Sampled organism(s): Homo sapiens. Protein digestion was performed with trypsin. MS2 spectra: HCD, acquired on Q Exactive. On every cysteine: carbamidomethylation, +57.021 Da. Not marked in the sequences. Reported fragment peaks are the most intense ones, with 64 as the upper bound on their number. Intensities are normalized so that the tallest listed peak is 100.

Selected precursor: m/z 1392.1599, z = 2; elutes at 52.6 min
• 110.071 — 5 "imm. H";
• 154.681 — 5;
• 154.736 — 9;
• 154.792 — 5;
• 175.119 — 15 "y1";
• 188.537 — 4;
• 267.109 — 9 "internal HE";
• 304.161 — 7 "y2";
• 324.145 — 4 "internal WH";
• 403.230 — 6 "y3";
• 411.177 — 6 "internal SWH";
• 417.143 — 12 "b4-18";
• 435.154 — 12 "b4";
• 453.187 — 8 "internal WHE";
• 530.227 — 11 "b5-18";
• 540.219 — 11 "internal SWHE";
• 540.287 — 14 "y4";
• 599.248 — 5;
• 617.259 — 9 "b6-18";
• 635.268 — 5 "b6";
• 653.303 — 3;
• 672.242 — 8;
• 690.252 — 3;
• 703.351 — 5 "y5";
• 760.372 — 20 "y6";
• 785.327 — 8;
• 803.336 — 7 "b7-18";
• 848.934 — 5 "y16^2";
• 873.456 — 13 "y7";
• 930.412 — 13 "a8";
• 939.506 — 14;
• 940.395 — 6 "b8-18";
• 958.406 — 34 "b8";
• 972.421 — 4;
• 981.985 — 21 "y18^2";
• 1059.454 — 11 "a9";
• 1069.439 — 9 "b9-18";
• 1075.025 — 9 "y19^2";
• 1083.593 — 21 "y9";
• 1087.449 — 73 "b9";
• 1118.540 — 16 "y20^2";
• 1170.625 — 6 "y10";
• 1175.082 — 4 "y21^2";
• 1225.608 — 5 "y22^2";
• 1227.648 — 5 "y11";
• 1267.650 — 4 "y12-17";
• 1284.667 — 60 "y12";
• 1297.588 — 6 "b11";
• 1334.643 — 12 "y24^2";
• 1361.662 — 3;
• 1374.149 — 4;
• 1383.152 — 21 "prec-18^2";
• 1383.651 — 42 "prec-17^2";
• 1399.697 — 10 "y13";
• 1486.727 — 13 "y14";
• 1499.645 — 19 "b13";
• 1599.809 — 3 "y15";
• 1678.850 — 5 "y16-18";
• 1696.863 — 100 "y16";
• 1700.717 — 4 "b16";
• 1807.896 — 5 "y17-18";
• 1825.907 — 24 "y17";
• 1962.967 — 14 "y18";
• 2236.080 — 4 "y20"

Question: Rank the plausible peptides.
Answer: {"DSMTISWHEPLSDGGSPILGYHVER": 0.99}